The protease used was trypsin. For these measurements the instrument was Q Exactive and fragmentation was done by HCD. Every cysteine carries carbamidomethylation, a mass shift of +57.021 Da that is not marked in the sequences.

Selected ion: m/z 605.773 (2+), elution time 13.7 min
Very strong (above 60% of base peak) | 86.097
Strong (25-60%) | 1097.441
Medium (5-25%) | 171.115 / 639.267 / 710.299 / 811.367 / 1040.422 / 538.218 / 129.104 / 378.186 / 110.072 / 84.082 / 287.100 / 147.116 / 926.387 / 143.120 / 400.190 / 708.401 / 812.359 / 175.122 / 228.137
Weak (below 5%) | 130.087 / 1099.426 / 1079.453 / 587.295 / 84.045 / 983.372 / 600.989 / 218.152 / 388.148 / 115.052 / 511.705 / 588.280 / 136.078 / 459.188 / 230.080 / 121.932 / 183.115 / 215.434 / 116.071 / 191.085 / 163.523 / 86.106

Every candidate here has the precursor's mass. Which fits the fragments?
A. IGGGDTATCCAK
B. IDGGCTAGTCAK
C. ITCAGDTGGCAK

A, that is, IGGGDTATCCAK.

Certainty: confident
Assignments: y1 at 147.116, y2 at 218.152, y3 at 378.186, y4 at 538.218, y5 at 639.267, y6 at 710.299, y7 at 811.367, y8 at 926.387, y10 at 1040.422, y11 at 1097.441, b2 at 171.115, b3 at 228.137, b5 at 400.190, y1-18 at 129.104, y1-17 at 130.087, y10-18^2 at 511.705, y11-18 at 1079.453, a2 at 143.120, int(GG) at 115.052, int(GGD) at 230.080, int(GGGD) at 287.100, Imm-K-17 at 84.082, Imm-L/I at 86.097